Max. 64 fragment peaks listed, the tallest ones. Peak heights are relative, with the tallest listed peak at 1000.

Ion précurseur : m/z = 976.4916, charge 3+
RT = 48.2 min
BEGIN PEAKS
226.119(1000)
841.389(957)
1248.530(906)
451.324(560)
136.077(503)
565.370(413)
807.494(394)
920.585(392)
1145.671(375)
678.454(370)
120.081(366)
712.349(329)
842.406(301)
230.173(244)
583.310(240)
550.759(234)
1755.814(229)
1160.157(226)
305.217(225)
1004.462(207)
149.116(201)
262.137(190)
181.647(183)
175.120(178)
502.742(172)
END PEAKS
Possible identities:
1. [TMTpro]-YDEEYEDVSGSGFPQIEINK[TMTpro] (confident, 99%)
Mods: a TMTpro tag on the N-terminus and a TMTpro tag on K20
Formula: C118[13C]14H197N25[15N]4O45
Precursor mass error: +5.5 ppm
Bond coverage: 11 of 19
Protein match: DnaJ homolog subfamily C member 11 (Dnajc11, Q5U458)
Taxon: Mus musculus
Measured neutral mass: 2926.453 Da
Residues the ladder does not order: Y1-D2, E6-D7, V8-F13, P14-Q15
Fragment assignments: y1 at 451.324 | y2 at 565.370 | y3 at 678.454 | y4 at 807.494 | y5 at 920.585 | y7 at 1145.671 | b2 at 583.310 | b3 at 712.349 | b4 at 841.389 | b5 at 1004.462 | b7 at 1248.530 | int. PQ at 226.119 | immonium F at 120.081 | immonium Y at 136.077 | intact tag at 305.217

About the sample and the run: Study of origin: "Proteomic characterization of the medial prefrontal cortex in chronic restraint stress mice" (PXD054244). Sample: Mus musculus. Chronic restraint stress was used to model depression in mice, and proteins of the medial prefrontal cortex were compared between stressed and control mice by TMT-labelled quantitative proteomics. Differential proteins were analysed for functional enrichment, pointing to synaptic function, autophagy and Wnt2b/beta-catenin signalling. Conditions of this sample: material: medial prefrontal cortex. Protease for the digest: trypsin. The experiment used Orbitrap Fusion Lumos as its mass spectrometer.